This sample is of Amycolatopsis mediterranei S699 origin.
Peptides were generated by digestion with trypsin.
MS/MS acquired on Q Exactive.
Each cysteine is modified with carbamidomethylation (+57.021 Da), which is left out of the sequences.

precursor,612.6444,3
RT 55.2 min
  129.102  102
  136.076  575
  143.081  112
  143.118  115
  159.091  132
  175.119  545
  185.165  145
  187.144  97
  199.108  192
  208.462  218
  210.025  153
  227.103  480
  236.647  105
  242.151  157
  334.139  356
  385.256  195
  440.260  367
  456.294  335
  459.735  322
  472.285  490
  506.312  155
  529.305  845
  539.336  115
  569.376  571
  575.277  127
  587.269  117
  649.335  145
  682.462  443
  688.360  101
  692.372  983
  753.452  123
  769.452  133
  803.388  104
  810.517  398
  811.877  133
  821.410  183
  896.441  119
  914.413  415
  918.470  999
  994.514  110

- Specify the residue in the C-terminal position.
  Arginine, written R.

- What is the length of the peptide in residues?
  It has 17 residues.

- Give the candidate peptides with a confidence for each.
  AAVDFALETPEYGPSLR
Confidence in the match: 0.99
Other candidates: -

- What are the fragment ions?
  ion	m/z
y(1)	175.119
y(4)	472.285
y(4)++	236.647
y(5)	529.305
y(6)	692.372
y(7)	821.410
y(8)++	459.735
b(2)	143.081
b(3)	242.151
b(6)	575.277
b(7)	688.360
b(9)	918.470
int TP	199.108
int PE	227.103
int DFA	334.139
Y immonium	136.076

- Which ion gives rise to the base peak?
  m/z 918.470 = b(9); the first 9 residues (AAVDFALET), charge 1+.